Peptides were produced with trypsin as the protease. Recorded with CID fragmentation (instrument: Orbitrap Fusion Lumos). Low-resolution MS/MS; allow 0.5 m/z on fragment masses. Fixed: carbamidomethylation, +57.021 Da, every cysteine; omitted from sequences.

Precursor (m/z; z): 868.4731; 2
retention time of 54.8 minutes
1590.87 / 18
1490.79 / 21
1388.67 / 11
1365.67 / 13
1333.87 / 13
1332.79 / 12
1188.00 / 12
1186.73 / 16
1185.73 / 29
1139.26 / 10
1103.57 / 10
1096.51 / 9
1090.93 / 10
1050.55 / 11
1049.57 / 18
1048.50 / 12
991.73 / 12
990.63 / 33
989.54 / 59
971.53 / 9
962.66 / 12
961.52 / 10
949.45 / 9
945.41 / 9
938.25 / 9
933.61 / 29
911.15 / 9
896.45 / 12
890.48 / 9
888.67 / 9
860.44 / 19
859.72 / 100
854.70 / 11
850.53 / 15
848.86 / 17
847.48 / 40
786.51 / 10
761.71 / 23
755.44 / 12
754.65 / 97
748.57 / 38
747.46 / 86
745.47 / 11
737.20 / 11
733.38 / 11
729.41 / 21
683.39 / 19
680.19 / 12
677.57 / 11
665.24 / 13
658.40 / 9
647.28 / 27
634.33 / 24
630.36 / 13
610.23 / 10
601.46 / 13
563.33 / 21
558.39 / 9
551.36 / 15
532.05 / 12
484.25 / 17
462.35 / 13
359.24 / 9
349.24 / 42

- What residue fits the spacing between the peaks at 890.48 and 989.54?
  The residue mass of valine (V) is 99.07, which matches the gap of 99.06.

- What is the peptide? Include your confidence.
  VEFRDGVSVPVFGTVK
Estimated probability: 99%
Alternative assignments: none

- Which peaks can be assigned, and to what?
  551.36 y5, 630.36 b5-NH3, 647.28 b5, 747.46 y7, 748.57 y7 iso1, 754.65 y14++, 786.51 b7-NH3, 859.72 precursor-H2O++, 890.48 b8, 933.61 y9, 961.52 a9, 971.53 b9-H2O, 989.54 b9, 990.63 b9 iso1, 1185.73 b11, 1186.73 b11 iso1, 1332.79 b12, 1490.79 b14

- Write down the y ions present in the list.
  y5, y7, y9 and y14.

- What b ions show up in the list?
  b5, b8, b9, b11, b12 and b14.

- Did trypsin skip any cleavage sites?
  It contains 1, located after R4.